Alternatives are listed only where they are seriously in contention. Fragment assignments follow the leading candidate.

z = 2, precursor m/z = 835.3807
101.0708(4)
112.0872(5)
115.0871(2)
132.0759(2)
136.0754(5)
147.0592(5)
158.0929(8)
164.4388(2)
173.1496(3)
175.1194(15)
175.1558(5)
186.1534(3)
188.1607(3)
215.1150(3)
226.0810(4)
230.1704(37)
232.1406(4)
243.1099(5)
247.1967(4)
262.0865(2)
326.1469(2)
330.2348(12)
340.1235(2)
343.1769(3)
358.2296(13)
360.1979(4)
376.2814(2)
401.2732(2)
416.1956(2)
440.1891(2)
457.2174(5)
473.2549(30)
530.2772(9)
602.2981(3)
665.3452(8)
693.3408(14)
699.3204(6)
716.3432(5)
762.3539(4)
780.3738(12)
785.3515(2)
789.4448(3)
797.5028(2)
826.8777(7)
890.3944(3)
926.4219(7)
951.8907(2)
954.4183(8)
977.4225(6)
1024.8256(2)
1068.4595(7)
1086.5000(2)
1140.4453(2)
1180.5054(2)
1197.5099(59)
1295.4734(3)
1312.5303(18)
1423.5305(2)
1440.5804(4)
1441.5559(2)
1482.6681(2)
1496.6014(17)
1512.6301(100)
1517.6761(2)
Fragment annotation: {"175.1194": "y1 +R", "232.1406": "y2 +G", "360.1979": "y3 +Q", "602.2981": "y5 +QN", "716.3432": "y6 +N", "890.3944": "y7 +C[Propionamide]", "977.4225": "y8 +S", "1197.5099": "y10 +GY", "1312.5303": "y11 +D", "358.2296": "b1 +[TMT6plex]-Q", "473.2549": "b2 +D", "530.2772": "b3 +G", "693.3408": "b4 +Y", "780.3738": "b5 +S", "954.4183": "b6 +C[Propionamide]", "1068.4595": "b7 +N", "158.0929": "y1-NH3", "215.1150": "y2-NH3", "343.1769": "y3-NH3", "457.2174": "y4-NH3", "699.3204": "y6-NH3", "762.3539": "b5-H2O", "330.2348": "a1", "665.3452": "a4", "926.4219": "a6", "826.8777": "prec-NH3++", "243.1099": "internal-NQ", "262.0865": "internal-SC[Propionamide]", "101.0708": "imm. Q", "112.0872": "imm. R-NH3", "136.0754": "imm. Y", "230.1704": "tag ion"}
ID: [TMT6plex]-QDGYSC[Propionamide]NQNQGR
Assignment confidence: 99%
Elemental formula: C63[13C]4H105N22[15N]O25S; Theoretical neutral mass: 1668.7477 Da; Intensity explained: 63%; Observed mass: 1668.747 Da; Order not fixed by the main ion series: Q8-N9

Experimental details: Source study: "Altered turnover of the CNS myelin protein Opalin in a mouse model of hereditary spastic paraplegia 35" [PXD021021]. The origin of the sample is Mus musculus. Recorded for this sample: material: brain myelin; mixed conditions: wild type and FA2H knockout at 6, 13 and 17 months. enzyme=trypsin. MS used: LTQ Orbitrap Velos. Where isotope peaks gave a fragment's charge, it was converted to its singly charged m/z.